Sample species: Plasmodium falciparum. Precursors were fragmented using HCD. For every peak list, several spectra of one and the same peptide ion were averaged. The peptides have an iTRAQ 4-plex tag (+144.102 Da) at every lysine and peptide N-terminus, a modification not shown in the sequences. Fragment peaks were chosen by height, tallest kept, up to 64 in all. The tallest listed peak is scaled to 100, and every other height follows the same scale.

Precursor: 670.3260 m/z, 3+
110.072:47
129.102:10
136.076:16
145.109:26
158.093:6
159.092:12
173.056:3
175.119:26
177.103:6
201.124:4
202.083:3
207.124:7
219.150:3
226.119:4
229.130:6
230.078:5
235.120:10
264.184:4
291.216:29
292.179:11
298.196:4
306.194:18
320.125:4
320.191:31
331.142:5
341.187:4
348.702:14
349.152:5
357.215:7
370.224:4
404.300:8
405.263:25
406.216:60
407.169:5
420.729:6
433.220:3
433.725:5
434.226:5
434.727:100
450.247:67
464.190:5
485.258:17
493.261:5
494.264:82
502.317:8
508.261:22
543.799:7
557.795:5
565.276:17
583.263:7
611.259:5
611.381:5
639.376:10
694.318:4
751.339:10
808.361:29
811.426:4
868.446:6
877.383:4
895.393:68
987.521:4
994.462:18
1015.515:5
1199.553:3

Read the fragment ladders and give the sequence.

Precursor record: m/z 670.3260 | charge 3+ | neutral mass 2007.956 Da.

y ions read from the C-terminal end; the starting point is water plus a proton (19.018):
y1 175.119: +156.101 = R
y? 450.247: +275.128 = perhaps F + Q (order unknown)
y? 565.276: +115.029 = D
y? 694.318: +129.042 = E
y? 751.339: +57.021 = G
y? 808.361: +57.022 = G
y? 895.393: +87.032 = S
y? 994.462: +99.069 = V
Remaining mass between the last y ion and MH+: 1014.50 = a gap, left open

b ions, from the N-terminus, starting at a proton (1.007):
b1 292.179: +291.172 = F with the terminal +144.10
b2 405.263: +113.084 = L/I
b3 502.317: +97.054 = P
b4 639.376: +137.059 = H
b6 811.426: +172.050 = perhaps D + G (order unknown)
b7 868.446: +57.020 = G
b8 1015.515: +147.069 = F

That gives FLPH<gap 172.050>GFVSGGED<gap 275.128>R; these steps do not settle the rest. Leu and Ile weigh the same, so both are written L.

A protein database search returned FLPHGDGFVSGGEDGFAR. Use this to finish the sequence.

The gap of 172.050 is GD, calculated 172.048.
The gap of 275.128 is GFA, calculated 275.127.
The peptide's calculated mass is 2007.956 Da.

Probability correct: 0.99
Fragment ions: y1 175.119, y4 450.247, y5 565.276, y6 694.318, y7 751.339, y8 808.361, y9 895.393, y10 994.462, b1 292.179, b2 405.263, b3 502.317, b4 639.376, b4(2+) 320.191, b5(2+) 348.702, b6 811.426, b6(2+) 406.216, b7 868.446, b7(2+) 434.727, b8 1015.515, b8(2+) 508.261, b9(2+) 557.795, y1-NH3 158.093, y2-NH3 229.130, y4-NH3 433.220, y9-H2O 877.383, a1 264.184, a4 611.381, a8 987.521, internal GD 173.056, internal SGG 202.083, internal PH-CO 207.124, internal GDG 230.078, internal PH 235.120, internal DGF 320.125, internal PHGD 407.169, internal PHGDG 464.190, internal PHGDGF 611.259, imm(H) 110.072, intact tag 145.109